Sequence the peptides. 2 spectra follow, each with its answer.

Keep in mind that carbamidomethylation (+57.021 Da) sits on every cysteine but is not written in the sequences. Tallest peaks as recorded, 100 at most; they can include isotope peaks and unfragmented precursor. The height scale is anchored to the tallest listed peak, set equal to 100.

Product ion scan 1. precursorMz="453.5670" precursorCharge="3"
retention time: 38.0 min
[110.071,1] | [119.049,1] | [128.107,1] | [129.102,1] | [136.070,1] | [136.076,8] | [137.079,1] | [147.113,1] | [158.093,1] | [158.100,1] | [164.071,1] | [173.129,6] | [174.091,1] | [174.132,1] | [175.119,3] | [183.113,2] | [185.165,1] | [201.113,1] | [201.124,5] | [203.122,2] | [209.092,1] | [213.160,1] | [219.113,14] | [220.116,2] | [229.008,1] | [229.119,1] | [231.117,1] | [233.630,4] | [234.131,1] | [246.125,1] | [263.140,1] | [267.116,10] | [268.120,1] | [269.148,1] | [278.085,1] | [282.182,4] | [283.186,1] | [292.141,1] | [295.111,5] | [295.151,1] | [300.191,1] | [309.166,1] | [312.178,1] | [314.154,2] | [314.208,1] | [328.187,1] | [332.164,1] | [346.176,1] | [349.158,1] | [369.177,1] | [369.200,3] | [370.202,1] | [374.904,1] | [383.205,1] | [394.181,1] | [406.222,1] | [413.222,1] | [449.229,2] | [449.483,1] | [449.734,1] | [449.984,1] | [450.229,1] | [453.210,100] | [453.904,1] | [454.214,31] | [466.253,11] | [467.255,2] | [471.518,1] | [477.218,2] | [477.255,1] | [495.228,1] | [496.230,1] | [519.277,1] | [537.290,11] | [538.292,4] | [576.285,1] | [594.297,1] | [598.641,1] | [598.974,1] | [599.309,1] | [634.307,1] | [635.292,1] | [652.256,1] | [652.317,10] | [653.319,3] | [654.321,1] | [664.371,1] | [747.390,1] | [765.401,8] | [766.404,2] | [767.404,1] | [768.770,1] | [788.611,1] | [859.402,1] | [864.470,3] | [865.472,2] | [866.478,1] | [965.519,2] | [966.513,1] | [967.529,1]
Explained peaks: immonium H 110.071, immonium Y 136.076, immonium Y isotope 137.079, y1-NH3 158.093, internal-VT-CO 173.129, internal-VT-CO isotope 174.132, y1 175.119, internal-VT-H2O 183.113, internal-VI-CO 185.165, internal-VT 201.124, internal-MV-CO 203.122, internal-VI 213.160, internal-ID 229.119, internal-MV 231.117, y4++ 233.630, y4++ isotope 234.131, a2 267.116, a2 isotope 268.120, y5++ 269.148, internal-VTV-H2O 282.182, internal-VTV-H2O isotope 283.186, internal-PGH 292.141, b2 295.111, y2-NH3 295.151, internal-VTV 300.191, y2 312.178, internal-MVT-H2O 314.154, internal-TVI 314.208, internal-VID 328.187, internal-MVT 332.164, y3 369.200, y3 isotope 370.202, y7++ 383.205, b3 394.181, y4-NH3 449.229, y4 466.253, y4 isotope 467.255, b4-H2O 477.218, b4 495.228, y5 537.290, y5 isotope 538.292, b5-H2O 576.285, b5 594.297, y6-H2O 634.307, y6-NH3 635.292, y6 652.317, y6 isotope 653.319, y6 2nd isotope 654.321, y7-H2O 747.390, y7 765.401, y7 isotope 766.404, y7 2nd isotope 767.404, y8 864.470, y8 isotope 865.472, y8 2nd isotope 866.478, y9 965.519
ID: YMVTVIDAPGHR
Probability correct: 0.99
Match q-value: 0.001 | Order not fixed by the main ion series: Y1-M2

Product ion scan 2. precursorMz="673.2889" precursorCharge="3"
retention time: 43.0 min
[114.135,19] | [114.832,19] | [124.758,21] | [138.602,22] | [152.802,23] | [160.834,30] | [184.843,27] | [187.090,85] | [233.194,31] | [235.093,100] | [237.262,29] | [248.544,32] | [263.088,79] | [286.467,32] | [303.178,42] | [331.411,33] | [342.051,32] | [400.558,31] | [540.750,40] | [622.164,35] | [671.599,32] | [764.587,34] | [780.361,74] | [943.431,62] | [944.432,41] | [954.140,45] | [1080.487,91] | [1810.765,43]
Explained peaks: a2 235.093, b2 263.088, y3 303.178, y10++ 540.750, y8 780.361, y9 943.431, y9 isotope 944.432, y10 1080.487
ID: MMMTSGEAVHYSGAFDAGR
Probability correct: 0.90
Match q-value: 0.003 | Order not fixed by the main ion series: M3-V9, S12-D16, A17-R19

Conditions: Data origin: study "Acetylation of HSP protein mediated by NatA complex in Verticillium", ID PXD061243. The sample comes from Verticillium dahliae. Sample details: strain: Vd592; material: mycelium. Cleavage enzyme: trypsin. Instrument: Q Exactive; fragmentation: HCD.